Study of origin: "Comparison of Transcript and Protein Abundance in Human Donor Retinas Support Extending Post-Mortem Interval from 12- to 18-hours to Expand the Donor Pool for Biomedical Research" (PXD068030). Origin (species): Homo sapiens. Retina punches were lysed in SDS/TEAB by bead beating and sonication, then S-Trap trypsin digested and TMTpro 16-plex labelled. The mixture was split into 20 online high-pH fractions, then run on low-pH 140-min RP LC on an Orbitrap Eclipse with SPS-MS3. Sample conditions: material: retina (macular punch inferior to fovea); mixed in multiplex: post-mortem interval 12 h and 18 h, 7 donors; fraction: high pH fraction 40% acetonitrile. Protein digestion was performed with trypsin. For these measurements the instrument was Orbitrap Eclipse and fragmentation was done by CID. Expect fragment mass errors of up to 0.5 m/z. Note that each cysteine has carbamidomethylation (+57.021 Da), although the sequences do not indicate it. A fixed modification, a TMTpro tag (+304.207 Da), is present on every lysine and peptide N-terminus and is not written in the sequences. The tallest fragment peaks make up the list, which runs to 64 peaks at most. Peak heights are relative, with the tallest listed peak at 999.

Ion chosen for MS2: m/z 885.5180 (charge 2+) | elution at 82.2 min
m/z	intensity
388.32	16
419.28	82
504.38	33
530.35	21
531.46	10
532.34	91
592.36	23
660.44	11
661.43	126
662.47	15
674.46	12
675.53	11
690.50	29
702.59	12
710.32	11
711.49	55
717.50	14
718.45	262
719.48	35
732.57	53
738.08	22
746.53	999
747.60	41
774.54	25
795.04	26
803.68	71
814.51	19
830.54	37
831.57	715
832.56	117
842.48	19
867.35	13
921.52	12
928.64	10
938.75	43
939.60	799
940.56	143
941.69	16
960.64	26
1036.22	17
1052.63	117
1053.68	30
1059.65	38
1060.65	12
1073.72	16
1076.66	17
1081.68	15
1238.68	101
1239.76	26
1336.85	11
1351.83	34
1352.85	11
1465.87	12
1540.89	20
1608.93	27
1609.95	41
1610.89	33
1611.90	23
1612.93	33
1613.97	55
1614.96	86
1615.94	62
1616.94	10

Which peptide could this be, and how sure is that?
NIWIPMKPY
Posterior probability: 99%

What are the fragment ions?
b1 (419.28); a2 (504.38); b2 (532.34); a3 (690.50); y3 (711.49); b3 (718.45); b3 13C (719.48); b7++ (746.53); b8++ (795.04); b4 (831.57); b4 13C (832.56); b5 (928.64); y5 (939.60); y5 13C (940.56); y6 (1052.63); y6 13C (1053.68); b6 (1059.65); b6 13C (1060.65); y7 (1238.68); y7 13C (1239.76); y8 (1351.83); y8 13C (1352.85)

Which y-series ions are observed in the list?
y3, y5, y6, y7 and y8.